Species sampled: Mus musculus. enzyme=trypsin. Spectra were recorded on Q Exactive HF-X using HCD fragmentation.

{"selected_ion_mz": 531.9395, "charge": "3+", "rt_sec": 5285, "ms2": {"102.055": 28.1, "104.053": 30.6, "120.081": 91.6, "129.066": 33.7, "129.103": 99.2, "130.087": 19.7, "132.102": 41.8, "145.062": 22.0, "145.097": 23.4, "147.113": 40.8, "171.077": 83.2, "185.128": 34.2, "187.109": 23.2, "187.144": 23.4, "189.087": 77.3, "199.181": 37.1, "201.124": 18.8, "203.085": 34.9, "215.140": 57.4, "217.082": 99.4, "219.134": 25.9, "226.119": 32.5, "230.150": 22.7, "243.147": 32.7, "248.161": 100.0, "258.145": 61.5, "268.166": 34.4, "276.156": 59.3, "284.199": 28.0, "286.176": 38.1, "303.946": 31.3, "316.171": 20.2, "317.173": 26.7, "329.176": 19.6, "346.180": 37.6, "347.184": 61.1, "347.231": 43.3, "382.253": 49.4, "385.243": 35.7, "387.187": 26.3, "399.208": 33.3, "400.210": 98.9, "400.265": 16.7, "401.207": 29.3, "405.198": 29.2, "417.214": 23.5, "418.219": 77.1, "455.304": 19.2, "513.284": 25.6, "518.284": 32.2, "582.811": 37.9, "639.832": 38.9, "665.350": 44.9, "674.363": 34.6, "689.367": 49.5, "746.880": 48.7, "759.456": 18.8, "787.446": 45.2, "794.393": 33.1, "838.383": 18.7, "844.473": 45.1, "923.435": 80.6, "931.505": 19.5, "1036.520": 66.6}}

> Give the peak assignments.
| m/z | ion |
|---|---|
| 102.055 | Imm-E |
| 120.081 | Imm-F |
| 129.103 | y1-H2O+ |
| 130.087 | y1-NH3+ |
| 147.113 | y1+ |
| 189.087 | a2+ |
| 217.082 | b2+ |
| 258.145 | y2-H2O+ |
| 276.156 | y2+ |
| 387.187 | y3-H2O+ |
| 405.198 | y3+ |
| 518.284 | y4+ |
| 582.811 | y9++ |
| 639.832 | y10++ |
| 665.350 | y5+ |
| 689.367 | y11++ |
| 746.880 | y12++ |
| 794.393 | y6+ |
| 923.435 | y7+ |
| 1036.520 | y8+ |

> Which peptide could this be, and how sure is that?
TDVNKIEEFLEEK 99%

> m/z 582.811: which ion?
What appears at m/z 582.811 is y9++, namely the last 9 residues (KIEEFLEEK), charge 2+.

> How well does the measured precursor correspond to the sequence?
Expected m/z 531.9384; deviation +2.1 ppm.